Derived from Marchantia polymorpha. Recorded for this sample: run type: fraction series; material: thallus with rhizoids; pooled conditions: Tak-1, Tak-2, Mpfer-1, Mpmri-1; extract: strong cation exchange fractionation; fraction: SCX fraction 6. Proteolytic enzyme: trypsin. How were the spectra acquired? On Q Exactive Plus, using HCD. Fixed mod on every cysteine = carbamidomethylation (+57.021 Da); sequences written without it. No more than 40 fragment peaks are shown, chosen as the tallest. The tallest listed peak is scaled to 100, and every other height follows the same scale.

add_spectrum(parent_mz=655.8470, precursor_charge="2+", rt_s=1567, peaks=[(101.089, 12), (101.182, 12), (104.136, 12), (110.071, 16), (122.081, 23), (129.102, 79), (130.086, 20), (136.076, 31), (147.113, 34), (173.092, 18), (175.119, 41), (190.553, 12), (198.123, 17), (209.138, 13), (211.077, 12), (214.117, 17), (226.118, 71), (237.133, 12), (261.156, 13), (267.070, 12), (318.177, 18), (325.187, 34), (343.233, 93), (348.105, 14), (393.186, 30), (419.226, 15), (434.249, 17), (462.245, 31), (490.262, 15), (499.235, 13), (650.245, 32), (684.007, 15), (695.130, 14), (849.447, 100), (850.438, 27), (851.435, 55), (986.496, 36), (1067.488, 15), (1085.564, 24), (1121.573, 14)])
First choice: PQVHPYVATGNK
Estimated probability: 99%
Competing matches: nothing close
Monoisotopic mass: 1309.6779 Da
Share of listed intensity explained: 56%
Backbone bonds with an ion: 8 of 11
Cleavage: one end was not made by the enzyme
Residues the ladder does not order: P1-Q2, P5-V7
Peak assignments: y1 at 147.113; y2 at 261.156; y3 at 318.177; y4 at 419.226; y5 at 490.262; y8 at 849.447; y9 at 986.496; y10 at 1085.564; b2 at 226.118; b3 at 325.187; b4 at 462.245; y1-H2O at 129.102; y1-NH3 at 130.086; a2 at 198.123; a4 at 434.249; int AT at 173.092; int VH-CO at 209.138; int VH at 237.133; imm(H) at 110.071; imm(Y) at 136.076